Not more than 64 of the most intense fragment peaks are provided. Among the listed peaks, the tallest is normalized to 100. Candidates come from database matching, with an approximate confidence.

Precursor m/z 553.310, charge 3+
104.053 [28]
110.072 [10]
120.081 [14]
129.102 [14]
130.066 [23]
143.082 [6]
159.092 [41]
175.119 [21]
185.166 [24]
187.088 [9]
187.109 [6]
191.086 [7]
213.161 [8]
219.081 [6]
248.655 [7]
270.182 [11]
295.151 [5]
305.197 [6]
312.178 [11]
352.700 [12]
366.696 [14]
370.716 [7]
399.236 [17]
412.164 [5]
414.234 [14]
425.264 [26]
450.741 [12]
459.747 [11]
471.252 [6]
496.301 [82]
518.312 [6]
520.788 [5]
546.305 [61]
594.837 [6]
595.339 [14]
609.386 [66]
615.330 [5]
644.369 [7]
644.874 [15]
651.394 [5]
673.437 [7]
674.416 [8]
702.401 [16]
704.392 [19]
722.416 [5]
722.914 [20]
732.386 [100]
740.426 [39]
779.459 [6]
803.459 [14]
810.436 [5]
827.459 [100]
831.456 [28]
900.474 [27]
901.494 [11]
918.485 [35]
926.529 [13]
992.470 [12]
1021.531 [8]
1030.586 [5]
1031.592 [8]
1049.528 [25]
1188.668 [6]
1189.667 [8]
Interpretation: RIEFWVSMLALHR, confident
PTMs: none; Theoretical neutral mass: 1656.8923 Da; Share of listed intensity explained: 76%; Backbone bonds with an ion: 10 of 12; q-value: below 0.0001; Protein match: AMP-binding protein (DVU_2250, Q729U8); Protein's organism: Nitratidesulfovibrio vulgaris; Order taken from the database: R1-E3
Marked peaks:
immonium M 104.053
immonium H 110.072
immonium F 120.081
immonium W 159.092
y1 175.119
internal VS 187.109
internal SM-CO 191.086
internal SM 219.081
y4²⁺ 248.655
y2-NH3 295.151
y5²⁺ 305.197
y2 312.178
b5²⁺ 366.696
y6²⁺ 370.716
b3 399.236
y7²⁺ 414.234
y3 425.264
b7-H2O²⁺ 450.741
b7²⁺ 459.747
y4 496.301
a4 518.312
b4 546.305
y5 609.386
a5 704.392
b5 732.386
y6 740.426
a6 803.459
y7-NH3 810.436
y7 827.459
b6 831.456
b7-H2O 900.474
b7 918.485
y8 926.529
a8 1021.531
b8 1049.528

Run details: The study's record names Nitratidesulfovibrio vulgaris str. Hildenborough and Methanococcus maripaludis S2. Conditions of this sample: material: whole cells; medium: CCMA medium, anaerobic, 37 °C; time: stationary phase. The digest was prepared with trypsin. Acquisition details: instrument Orbitrap Exploris 480, fragmentation HCD.